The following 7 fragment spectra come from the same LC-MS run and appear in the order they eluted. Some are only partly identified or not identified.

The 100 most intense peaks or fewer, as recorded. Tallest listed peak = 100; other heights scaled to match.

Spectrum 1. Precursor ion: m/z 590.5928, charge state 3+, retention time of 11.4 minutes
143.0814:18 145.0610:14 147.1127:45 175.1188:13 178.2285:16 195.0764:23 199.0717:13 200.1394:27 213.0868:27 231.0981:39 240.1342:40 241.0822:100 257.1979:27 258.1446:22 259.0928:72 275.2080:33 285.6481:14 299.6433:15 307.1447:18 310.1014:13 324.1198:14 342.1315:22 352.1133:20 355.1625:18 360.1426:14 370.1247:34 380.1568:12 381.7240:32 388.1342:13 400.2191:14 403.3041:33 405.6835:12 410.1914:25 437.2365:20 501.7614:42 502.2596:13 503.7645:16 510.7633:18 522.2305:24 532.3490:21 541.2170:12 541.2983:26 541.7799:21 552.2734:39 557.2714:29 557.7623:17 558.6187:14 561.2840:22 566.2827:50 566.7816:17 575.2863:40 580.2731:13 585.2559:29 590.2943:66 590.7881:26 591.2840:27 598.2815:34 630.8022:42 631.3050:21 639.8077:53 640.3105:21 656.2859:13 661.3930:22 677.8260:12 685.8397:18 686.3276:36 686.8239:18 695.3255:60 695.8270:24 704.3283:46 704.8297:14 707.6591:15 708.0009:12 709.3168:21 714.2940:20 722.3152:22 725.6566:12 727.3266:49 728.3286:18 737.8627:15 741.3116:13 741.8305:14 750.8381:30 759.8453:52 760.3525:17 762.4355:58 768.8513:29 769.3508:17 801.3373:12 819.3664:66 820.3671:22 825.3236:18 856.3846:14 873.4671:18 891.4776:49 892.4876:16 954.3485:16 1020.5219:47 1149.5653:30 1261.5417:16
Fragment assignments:
147.1127  y1 +K
307.1447  y2 +C[+57.0215]
522.2305  y4 +SQ
722.3152  y6 +AE
819.3664  y7 +P
410.1914  y7^2
685.8397  y12^2
145.0610  b2 +SG
580.2731  y10-NH3^2
1020.5219  b11-H3PO4
510.7633  b11-H3PO4^2
1149.5653  b12-H3PO4
575.2863  b12-H3PO4^2
820.3671  y7 M+1
Best hit: SGSS[+79.9663]PPKQTPAESQC[+57.0215]K via the M+1 peak (0.50); SGS[+79.9663]SPPKQTPAESQC[+57.0215]K via the M+1 peak (0.15)
The peaks do not settle the modification site.

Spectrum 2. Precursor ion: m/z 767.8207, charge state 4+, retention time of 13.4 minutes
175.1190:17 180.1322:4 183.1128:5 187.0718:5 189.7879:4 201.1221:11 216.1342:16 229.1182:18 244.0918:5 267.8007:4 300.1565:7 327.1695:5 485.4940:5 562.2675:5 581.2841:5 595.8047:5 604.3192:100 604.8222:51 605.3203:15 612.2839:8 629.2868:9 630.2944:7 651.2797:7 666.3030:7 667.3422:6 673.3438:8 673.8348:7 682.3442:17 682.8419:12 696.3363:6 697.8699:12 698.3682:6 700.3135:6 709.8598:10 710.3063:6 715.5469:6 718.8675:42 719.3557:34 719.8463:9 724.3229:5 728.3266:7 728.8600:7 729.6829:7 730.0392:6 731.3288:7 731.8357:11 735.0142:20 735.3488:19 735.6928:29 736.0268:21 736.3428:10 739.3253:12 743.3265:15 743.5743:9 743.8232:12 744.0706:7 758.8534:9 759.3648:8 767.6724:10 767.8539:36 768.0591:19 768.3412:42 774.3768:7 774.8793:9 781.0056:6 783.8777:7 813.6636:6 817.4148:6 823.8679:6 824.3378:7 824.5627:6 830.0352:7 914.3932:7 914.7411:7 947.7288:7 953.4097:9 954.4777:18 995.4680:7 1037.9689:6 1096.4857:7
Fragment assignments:
175.1190  y1 +R
817.4148  y8
954.4777  y9 +H
604.3192  y11^2 +PR
731.3288  y13^2 +SS[+79.9663]
229.1182  b2 +ID
300.1565  b3 +A
595.8047  y11-NH3^2
682.3442  y13-H3PO4^2
201.1221  a2
604.8222  y11^2 M+1
605.3203  y11^2 M+2
682.8419  y13-H3PO4^2 M+1
731.8357  y13^2 M+1
Best hit: IDAS[+79.9663]KNEEDEGHSNSS[+79.9663]PRHTEAAAAQR via the M+1 peak (0.45); IDASKNEEDEGHS[+79.9663]NSS[+79.9663]PRHTEAAAAQR via the M+1 peak (0.40)
The peaks do not settle the modification site.

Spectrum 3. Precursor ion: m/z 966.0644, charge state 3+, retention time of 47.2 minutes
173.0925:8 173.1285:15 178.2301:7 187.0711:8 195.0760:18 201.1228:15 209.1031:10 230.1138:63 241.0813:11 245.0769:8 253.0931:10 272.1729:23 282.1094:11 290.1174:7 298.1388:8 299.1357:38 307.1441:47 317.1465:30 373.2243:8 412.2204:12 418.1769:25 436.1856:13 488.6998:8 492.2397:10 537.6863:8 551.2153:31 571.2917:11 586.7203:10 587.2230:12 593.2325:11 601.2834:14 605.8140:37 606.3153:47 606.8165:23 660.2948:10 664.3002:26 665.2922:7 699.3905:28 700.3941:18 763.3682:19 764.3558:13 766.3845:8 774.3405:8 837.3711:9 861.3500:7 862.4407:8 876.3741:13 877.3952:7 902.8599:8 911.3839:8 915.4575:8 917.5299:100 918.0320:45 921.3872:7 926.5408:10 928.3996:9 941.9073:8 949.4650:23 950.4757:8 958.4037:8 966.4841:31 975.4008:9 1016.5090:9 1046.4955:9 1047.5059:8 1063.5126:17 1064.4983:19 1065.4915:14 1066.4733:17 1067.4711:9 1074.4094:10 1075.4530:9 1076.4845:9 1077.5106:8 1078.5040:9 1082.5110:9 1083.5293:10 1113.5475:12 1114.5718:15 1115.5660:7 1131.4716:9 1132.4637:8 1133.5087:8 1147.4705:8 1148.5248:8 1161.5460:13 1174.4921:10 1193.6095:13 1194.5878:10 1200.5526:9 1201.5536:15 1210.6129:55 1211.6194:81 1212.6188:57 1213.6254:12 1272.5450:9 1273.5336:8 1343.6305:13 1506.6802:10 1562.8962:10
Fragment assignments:
272.1729  y2 +PR
373.2243  y3 +T
660.2948  y6 +GDD
876.3741  y8 +TD
586.7203  y10^2 +S[+79.9663]E
601.2834  b6
1147.4705  b21^2
1131.4716  y11-H3PO4
587.2230  y10^2 M+1
Best hit: LPSSTDKEVVDT[+79.9663]LSN[+0.9840]GS[+79.9663]ETDGDDTPR (0.25); LPSSTDKEVVDTLS[+79.9663]NGS[+79.9663]ETDGDDTPR via the M+1 peak (0.10); LPSSTDKEVVDT[+79.9663]LSNGS[+79.9663]ETDGDDTPR via the M+1 peak (0.05)

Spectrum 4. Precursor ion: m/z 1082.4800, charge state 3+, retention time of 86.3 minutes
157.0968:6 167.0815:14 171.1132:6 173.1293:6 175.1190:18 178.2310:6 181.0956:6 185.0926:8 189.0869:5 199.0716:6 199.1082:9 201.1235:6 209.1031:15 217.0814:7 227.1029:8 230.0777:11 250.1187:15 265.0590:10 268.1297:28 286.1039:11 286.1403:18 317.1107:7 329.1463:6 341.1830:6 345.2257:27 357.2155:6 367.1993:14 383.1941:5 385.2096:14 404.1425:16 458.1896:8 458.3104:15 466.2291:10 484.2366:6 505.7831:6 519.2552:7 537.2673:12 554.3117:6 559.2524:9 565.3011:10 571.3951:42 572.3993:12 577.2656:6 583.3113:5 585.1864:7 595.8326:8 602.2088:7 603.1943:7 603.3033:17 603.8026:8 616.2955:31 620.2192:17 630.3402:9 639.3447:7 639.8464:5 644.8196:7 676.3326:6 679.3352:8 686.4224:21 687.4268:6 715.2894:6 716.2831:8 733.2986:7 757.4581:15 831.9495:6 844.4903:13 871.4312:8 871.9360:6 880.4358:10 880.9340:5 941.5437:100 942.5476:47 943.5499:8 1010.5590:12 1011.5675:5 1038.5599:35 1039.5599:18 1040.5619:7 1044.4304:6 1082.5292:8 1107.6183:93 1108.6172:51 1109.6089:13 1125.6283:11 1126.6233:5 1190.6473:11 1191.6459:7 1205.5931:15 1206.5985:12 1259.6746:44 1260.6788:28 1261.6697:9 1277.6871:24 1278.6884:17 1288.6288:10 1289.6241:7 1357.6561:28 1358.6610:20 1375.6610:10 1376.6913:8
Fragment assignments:
175.1190  y1 +R
345.2257  y3 +GL
458.3104  y4 +L
571.3951  y5 +L
686.4224  y6 +D
757.4581  y7 +A
844.4903  y8 +S
941.5437  y9 +P
1205.5931  y11 +PS[+79.9663]
603.3033  y11^2
217.0814  b2 +DT
620.2192  b6
733.2986  b7 +I
1010.5590  y10-H3PO4
505.7831  y10-H3PO4^2
1107.6183  y11-H3PO4
554.3117  y11-H3PO4^2
1288.6288  y12-H3PO4
644.8196  y12-H3PO4^2
1375.6610  y13-H3PO4
880.4358  y17-H3PO4^2
199.0716  b2-H2O
286.1039  b3-H2O
602.2088  b6-H2O
603.1943  b6-NH3
715.2894  b7-H2O
716.2831  b7-NH3
189.0869  a2
157.0968  int. GV
167.0815  int. PS-H2O
171.1132  int. LG
173.1293  int. TV-CO
181.0956  int. PT-H2O
185.0926  int. PS
199.1082  int. PT
201.1235  int. TV
227.1029  int. EP
230.0777  int. ND
265.0590  int. PS[+79.9663]
268.1297  int. GVE-H2O
286.1403  int. GVE
317.1107  int. SND
383.1941  int. GVEP
385.2096  int. PSTV
404.1425  int. SSND
583.3113  int. PTPSTV
572.3993  y5 M+1
603.8026  y11^2 M+1
687.4268  y6 M+1
880.9340  y17-H3PO4^2 M+1
942.5476  y9 M+1
943.5499  y9 M+2
1011.5675  y10-H3PO4 M+1
1108.6172  y11-H3PO4 M+1
1206.5985  y11 M+1
1289.6241  y12-H3PO4 M+1
Best hit: DTSSNDINGGVEPTPSTVST[+79.9663]PS[+79.9663]PSADLLGLR via the M+1 peak (0.75); DTSSNDIN[+0.9840]GGVEPTPS[+79.9663]TVSTPS[+79.9663]PSADLLGLR (0.15); DTSSNDINGGVEPTPSTVS[+79.9663]TPS[+79.9663]PSADLLGLR via the M+1 peak (0.05)

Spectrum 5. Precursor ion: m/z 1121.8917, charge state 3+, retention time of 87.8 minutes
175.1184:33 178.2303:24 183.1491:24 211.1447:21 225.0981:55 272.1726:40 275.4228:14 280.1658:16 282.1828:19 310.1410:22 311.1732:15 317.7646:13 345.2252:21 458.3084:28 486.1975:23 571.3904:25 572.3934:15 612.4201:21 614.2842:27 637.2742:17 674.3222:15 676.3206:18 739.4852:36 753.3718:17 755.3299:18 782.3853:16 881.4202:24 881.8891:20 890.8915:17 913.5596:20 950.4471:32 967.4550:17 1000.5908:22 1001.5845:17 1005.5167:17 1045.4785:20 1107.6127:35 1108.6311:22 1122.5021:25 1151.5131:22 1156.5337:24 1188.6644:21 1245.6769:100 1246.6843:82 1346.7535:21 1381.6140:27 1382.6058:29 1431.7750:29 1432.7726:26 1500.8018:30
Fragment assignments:
175.1184  y1 +R
345.2252  y3 +GI
458.3084  y4 +L
571.3904  y5 +L
739.4852  y7 +PA
913.5596  y9 +SS
1000.5908  y10 +S
1188.6644  y12 +ST
1245.6769  y13 +G
1431.7750  y15 +SV
225.0981  b2 +SH
1381.6140  b13-H3PO4
282.1828  int. PAL
572.3934  y5 M+1
1246.6843  y13 M+1
1382.6058  b13-H3PO4 M+1
1432.7726  y15 M+1
Best hit: SHPSLSTTNQQMS[+79.9663]PIIQSVGSTSSSPALLGIR via the M+2 peak (0.40); SHPS[+79.9663]LSTTNQQMSPIIQSVGSTSSSPALLGIR via the M+2 peak (0.15); SHPSLS[+79.9663]TTNQQMSPIIQSVGSTSSSPALLGIR via the M+2 peak (0.15); SHPSLST[+79.9663]TNQQMSPIIQSVGSTSSSPALLGIR via the M+2 peak (0.05)
The peaks do not settle the modification site.

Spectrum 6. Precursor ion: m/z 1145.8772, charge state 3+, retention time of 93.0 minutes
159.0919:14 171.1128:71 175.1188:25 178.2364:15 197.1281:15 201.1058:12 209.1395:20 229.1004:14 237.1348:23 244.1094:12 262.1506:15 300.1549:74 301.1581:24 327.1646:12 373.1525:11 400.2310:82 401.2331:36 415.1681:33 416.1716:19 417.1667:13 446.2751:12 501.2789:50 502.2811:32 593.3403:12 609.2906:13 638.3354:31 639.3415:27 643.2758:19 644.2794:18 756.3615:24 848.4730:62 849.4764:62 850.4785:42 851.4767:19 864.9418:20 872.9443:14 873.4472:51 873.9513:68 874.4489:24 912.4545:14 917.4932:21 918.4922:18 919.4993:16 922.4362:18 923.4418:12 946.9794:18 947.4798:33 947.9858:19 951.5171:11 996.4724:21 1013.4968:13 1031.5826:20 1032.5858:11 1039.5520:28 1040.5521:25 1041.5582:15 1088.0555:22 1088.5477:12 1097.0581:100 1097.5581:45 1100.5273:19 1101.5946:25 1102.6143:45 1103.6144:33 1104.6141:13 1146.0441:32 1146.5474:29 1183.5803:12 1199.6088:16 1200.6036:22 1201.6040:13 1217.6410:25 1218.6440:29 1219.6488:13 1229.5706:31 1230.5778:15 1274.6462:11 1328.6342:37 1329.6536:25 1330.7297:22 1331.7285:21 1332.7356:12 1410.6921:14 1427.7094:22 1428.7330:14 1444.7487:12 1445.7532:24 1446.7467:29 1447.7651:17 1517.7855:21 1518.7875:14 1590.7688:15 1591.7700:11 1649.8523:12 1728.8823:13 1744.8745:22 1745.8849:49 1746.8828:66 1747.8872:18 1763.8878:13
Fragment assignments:
175.1188  y1 +R
262.1506  y2 +S
446.2751  y4 +AL
593.3403  y5 +F
1039.5520  y9
237.1348  b2 +HV
848.4730  b9
1100.5273  y21-NH3^2
917.4932  b10-H3PO4
1013.4968  b21-H3PO4^2
209.1395  a2
849.4764  b9 M+1
850.4785  b9 M+2
851.4767  b9 M+3
918.4922  b10-H3PO4 M+1
919.4993  b10-H3PO4 M+2
1040.5521  y9 M+1
1041.5582  y9 M+2
Best hit: HVPASAVVSS[+79.9663]AMNS[+79.9663]APVLGTSPSSPTFTFALSR via the M+2 peak (0.15); HVPASAVVSS[+79.9663]AMNSAPVLGTS[+79.9663]PSSPTFTFALSR via the M+2 peak (0.10); HVPASAVVSS[+79.9663]AMNSAPVLGTSPSS[+79.9663]PTFTFALSR via the M+2 peak (0.10); HVPASAVVSS[+79.9663]AMNSAPVLGT[+79.9663]SPSSPTFTFALSR via the M+2 peak (0.05)
The peaks do not settle the modification site.

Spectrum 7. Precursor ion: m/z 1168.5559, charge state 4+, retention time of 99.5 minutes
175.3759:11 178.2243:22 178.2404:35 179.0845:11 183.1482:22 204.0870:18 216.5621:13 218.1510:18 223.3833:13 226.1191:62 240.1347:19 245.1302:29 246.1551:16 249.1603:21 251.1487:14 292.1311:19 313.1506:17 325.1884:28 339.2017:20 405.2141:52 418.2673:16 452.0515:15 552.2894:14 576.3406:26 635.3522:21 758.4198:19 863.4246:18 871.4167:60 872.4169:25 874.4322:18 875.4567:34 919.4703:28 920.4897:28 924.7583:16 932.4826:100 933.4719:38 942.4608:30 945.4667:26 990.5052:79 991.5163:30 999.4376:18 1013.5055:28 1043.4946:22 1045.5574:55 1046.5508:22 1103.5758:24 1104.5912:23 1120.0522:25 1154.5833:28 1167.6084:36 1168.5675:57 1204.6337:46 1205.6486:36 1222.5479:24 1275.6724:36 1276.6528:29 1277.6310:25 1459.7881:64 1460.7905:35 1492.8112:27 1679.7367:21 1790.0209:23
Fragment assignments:
246.1551  y2 +AR
875.4567  y8
932.4826  y9 +G
1045.5574  y10 +I
1459.7881  y14
1276.6528  y23^2
405.2141  b3 +IYQ
552.2894  b4 +F
990.5052  y18-NH3^2
249.1603  a2
1460.7905  y14 M+1
Best hit: IYQFPDC[+57.0215]DSDEDEDFKLQDQALKES[+79.9663]IPFAVIGSNTVVEAR via the M+2 peak (0.30); IYQFPDC[+57.0215]DS[+79.9663]DEDEDFKLQDQALKESIPFAVIGSNTVVEAR via the M+2 peak (0.25)
The peaks do not settle the modification site.

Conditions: Origin (species): Mus musculus. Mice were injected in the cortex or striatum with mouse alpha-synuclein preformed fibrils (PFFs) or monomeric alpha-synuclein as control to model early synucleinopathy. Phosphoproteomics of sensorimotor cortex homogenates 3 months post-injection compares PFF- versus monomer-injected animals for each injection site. The digesting enzyme was trypsin. The fragmentation method was HCD, and the measurements were made on Orbitrap Fusion Lumos.